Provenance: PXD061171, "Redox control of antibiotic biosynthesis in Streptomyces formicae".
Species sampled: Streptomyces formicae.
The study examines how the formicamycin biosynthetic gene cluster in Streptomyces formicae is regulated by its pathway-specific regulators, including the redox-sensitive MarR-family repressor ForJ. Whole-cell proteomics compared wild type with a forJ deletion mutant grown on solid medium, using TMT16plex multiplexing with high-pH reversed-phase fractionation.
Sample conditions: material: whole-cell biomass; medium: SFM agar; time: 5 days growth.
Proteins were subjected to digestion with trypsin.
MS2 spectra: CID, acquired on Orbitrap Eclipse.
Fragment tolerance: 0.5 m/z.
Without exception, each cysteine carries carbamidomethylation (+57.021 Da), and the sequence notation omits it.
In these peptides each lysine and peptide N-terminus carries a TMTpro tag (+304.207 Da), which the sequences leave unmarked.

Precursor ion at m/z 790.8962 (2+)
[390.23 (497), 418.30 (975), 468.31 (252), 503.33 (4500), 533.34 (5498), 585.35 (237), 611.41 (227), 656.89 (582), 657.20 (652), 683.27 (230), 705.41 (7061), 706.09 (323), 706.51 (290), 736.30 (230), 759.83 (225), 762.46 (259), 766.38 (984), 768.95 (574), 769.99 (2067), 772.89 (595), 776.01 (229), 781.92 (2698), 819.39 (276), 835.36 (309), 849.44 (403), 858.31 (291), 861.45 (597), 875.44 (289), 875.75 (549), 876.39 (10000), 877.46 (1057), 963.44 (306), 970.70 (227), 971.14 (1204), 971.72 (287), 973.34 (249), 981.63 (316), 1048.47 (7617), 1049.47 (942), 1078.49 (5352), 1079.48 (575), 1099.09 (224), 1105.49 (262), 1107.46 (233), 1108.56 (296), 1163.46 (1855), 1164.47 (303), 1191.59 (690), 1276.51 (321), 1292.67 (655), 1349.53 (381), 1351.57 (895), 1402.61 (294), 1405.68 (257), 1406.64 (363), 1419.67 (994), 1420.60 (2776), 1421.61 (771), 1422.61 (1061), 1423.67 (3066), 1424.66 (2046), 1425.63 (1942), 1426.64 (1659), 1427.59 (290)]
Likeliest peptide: LDGDGSGGDLTGGR
How sure: 99%
Mods: only the fixed ones
Elemental formula: C57[13C]7H106N18[15N]2O26
Bonds covered: 11 of 13
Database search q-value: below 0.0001
Protein's organism: Streptomyces formicae
Observed mass: 1579.778 Da
Residues the ladder does not order: G3-D4
Labelled peaks: 390.23 (y4); 418.30 (b1); 503.33 (y5); 533.34 (b2); 705.41 (b4); 762.46 (b5); 781.92 (parent-H2O^2); 819.39 (y9); 849.44 (b6); 876.39 (y10); 877.46 (y10+i); 963.44 (b8); 973.34 (y11-H2O); 1048.47 (y12); 1049.47 (y12+i); 1078.49 (b9); 1079.48 (b9+i); 1163.46 (y13); 1164.47 (y13+i); 1191.59 (b10); 1292.67 (b11); 1349.53 (b12); 1406.64 (b13)